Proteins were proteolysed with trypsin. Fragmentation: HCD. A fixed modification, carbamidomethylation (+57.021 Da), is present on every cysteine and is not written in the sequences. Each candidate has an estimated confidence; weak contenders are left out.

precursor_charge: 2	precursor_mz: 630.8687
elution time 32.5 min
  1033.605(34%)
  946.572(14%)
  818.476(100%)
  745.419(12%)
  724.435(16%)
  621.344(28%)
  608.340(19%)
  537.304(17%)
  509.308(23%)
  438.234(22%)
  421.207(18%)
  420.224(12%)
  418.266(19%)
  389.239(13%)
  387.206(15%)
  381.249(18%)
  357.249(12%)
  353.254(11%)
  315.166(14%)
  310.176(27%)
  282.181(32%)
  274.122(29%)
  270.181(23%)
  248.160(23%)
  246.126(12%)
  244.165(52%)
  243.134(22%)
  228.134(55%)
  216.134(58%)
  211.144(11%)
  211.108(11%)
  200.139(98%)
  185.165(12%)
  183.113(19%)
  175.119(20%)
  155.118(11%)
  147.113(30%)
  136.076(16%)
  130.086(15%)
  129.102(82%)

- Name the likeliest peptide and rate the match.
  NLSKPIAVQYK (very high, 99%)

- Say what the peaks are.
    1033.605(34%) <y9>
  946.572(14%) <y8>
  818.476(100%) <y7>
  745.419(12%) <?>
  724.435(16%) <b7>
  621.344(28%) <?>
  608.340(19%) <y5>
  537.304(17%) <y4>
  509.308(23%) <int(PIAVQ)>
  438.234(22%) <y3>
  421.207(18%) <y3-NH3>
  420.224(12%) <y3-H2O>
  418.266(19%) <?>
  389.239(13%) <?>
  387.206(15%) <?>
  381.249(18%) <int(PIAV)>
  357.249(12%) <?>
  353.254(11%) <?>
  315.166(14%) <b3>
  310.176(27%) <y2>
  282.181(32%) <int(PIA)>
  274.122(29%) <?>
  270.181(23%) <?>
  248.160(23%) <?>
  246.126(12%) <?>
  244.165(52%) <?>
  243.134(22%) <?>
  228.134(55%) <b2>
  216.134(58%) <int(SK)>
  211.144(11%) <int(PI)>
  211.108(11%) <b2-NH3>
  200.139(98%) <a2>
  185.165(12%) <?>
  183.113(19%) <?>
  175.119(20%) <?>
  155.118(11%) <?>
  147.113(30%) <y1>
  136.076(16%) <imm Y>
  130.086(15%) <y1-NH3>
  129.102(82%) <y1-H2O>

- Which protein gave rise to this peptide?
  Lysosomal-trafficking regulator (LYST, Q99698), residues 3188 to 3198.